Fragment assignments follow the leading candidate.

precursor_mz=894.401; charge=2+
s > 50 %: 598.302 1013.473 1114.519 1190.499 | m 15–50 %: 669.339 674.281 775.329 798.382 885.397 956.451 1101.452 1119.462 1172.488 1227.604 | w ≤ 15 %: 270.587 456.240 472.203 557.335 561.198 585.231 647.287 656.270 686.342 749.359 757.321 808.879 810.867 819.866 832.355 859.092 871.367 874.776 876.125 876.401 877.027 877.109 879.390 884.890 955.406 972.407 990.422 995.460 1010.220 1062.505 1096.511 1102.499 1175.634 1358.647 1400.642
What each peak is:
598.302 → y5
669.339 → y6 +A
798.382 → y7 +E
956.451 → y9 +GT
1013.473 → y10 +G
1114.519 → y11 +T
1227.604 → y12 +I
1358.647 → y13 +M
561.198 → b6
674.281 → b7 +I
775.329 → b8 +T
832.355 → b9 +G
990.422 → b11 +GT
1119.462 → b12 +E
1190.499 → b13 +A
1400.642 → b15 +PI
995.460 → y10-H2O
1096.511 → y11-H2O
656.270 → b7-H2O
757.321 → b8-H2O
871.367 → b10-H2O
972.407 → b11-H2O
1101.452 → b12-H2O
1172.488 → b13-H2O
810.867 → b17-H2O^2+
885.397 → p-H2O^2+
Leading candidate: GDADAMITGGTEAPITHM (almost certain)
Modified residues: none
Intensity explained: 87%
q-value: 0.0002
Neutral mass: 1786.787 Da
Peptide ends: one end was not made by the enzyme
Order taken from the database: G1-A5, G10-T11, P14-I15, T16-M18

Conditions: The sample is from Staphylococcus aureus. Recorded for this sample: strain: USA300 JE2; material: cells; medium: tryptic soy agar with 100 mM MgCl2; time: 24 h growth; extract: streptavidin enrichment of probe-labelled proteins. The digesting enzyme was trypsin. Spectra were acquired by CID fragmentation; the instrument was LTQ Orbitrap.